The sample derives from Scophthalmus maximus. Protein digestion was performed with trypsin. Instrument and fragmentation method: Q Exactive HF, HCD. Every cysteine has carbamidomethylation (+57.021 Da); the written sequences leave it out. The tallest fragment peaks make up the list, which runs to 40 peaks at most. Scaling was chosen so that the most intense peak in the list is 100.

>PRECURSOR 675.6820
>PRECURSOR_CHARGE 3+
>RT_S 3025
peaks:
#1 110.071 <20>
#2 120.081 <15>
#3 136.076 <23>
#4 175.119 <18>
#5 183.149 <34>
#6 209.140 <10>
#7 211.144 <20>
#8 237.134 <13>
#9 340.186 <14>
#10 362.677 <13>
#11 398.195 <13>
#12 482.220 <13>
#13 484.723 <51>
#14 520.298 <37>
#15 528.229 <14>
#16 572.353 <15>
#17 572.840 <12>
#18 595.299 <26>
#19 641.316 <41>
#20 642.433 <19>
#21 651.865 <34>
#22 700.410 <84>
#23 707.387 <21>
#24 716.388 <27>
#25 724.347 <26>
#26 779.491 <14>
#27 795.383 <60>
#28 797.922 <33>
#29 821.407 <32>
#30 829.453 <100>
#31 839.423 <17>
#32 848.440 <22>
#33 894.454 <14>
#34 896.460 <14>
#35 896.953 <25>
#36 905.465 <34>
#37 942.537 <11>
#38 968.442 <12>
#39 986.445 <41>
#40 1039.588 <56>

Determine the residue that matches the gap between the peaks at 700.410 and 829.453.
For a gap of 129.043, the match is glutamate (E), with residue mass 129.043.

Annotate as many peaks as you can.
175.119: y1 +R; 572.353: y5; 700.410: y7 +GA; 829.453: y8 +E; 942.537: y9 +L; 1039.588: y10 +P; 520.298: y10++; 528.229: b5; 641.316: b6 +L; 839.423: b8 +PT; 986.445: b9 +M[Oxidation]; 905.465: y17-NH3++; 821.407: b8-H2O; 968.442: b9-H2O; 183.149: int LP-CO; 211.144: int LP; 340.186: int ELP

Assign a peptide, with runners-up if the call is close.
- TPEAELPTM[Oxidation]PLEGAAQVVR [98%]
Probable co-eluting peptide: HVMNLEAVNTYEGTHDIHALILGR [z=4] - 237.134: b2; 482.220: b4; 595.299: b5; 642.433: y6; 724.347: b6; 779.491: y7; 795.383: b7; 894.454: b8